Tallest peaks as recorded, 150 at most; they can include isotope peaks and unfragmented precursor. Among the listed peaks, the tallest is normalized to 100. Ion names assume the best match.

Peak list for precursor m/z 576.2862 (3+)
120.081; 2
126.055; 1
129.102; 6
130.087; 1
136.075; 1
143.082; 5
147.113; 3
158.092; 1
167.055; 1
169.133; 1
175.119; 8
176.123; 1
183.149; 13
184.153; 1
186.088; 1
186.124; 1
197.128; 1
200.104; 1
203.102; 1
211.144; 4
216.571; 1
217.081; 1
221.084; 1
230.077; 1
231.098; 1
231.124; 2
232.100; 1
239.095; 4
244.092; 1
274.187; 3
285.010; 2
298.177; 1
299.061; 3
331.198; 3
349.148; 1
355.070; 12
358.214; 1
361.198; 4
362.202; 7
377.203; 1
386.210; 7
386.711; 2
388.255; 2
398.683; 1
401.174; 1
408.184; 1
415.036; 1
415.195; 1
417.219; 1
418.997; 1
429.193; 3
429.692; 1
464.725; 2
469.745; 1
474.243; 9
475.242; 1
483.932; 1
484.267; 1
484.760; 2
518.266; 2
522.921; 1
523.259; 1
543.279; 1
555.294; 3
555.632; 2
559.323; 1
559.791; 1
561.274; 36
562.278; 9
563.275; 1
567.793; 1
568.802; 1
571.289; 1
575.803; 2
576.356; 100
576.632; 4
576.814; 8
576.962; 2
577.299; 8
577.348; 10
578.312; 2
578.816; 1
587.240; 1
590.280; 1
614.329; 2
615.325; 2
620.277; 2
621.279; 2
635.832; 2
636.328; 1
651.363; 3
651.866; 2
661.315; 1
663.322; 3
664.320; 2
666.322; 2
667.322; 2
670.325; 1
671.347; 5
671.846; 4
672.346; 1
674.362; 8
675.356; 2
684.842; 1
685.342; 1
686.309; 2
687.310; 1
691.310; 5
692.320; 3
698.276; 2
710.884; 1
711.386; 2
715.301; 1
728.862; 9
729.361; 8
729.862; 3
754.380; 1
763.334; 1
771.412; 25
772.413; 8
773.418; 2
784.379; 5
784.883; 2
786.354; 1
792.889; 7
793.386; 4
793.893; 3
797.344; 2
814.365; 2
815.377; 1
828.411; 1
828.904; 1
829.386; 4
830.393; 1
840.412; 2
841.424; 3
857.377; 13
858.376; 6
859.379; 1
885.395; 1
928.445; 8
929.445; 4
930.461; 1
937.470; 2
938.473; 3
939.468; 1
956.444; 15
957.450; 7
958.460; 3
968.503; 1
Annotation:
mz,ion
175.119,y1
417.219,y4
474.243,y5
561.274,y6
674.362,y7
771.412,y8
386.210,y8++
578.312,y11++
635.832,y12++
671.347,y13++
728.862,y14++
792.889,y15++
828.411,y16++
143.082,b2
857.377,b8
429.193,b8++
956.444,b9
158.092,y1-NH3
754.380,y8-NH3
377.203,y8-H2O++
784.379,y15-NH3++
829.386,a8
928.445,a9
169.133,internal VP-CO
183.149,internal PI-CO
186.088,internal AN
197.128,internal VP
200.104,internal AQ
211.144,internal PI
244.092,internal QD
298.177,internal PIS
176.123,y1 M+1
184.153,internal PI-CO M+1
386.711,y8++ M+1
429.692,b8++ M+1
475.242,y5 M+1
562.278,y6 M+1
578.816,y11++ M+1
636.328,y12++ M+1
671.846,y13++ M+1
672.346,y13++ M+2
729.361,y14++ M+1
729.862,y14++ M+2
772.413,y8 M+1
773.418,y8 M+2
784.883,y15-NH3++ M+1
793.386,y15++ M+1
793.893,y15++ M+2
830.393,a8 M+1
858.376,b8 M+1
859.379,b8 M+2
929.445,a9 M+1
957.450,b9 M+1
958.460,b9 M+2
Top hit: AAQDADREVPISGANGR
Confidence: high
Modifications: none | Molecular formula: C69H115N25O27 | Calculated mass: 1725.8394 Da | Error: -1.5 ppm | Bond coverage: 13 of 16 | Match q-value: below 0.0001 | Source protein: Oxidoreductase (FRAAL0422, Q0RTK1) | Protein's organism: Frankia alni | Residues the ladder does not order: R7-E8, A14-G16

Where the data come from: The sample derives from Frankia alni ACN14a. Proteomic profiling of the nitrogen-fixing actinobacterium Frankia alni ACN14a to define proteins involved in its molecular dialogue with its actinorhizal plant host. Recorded for this sample: strain: ACN14a. Cleavage enzyme: trypsin. The instrument was Q Exactive.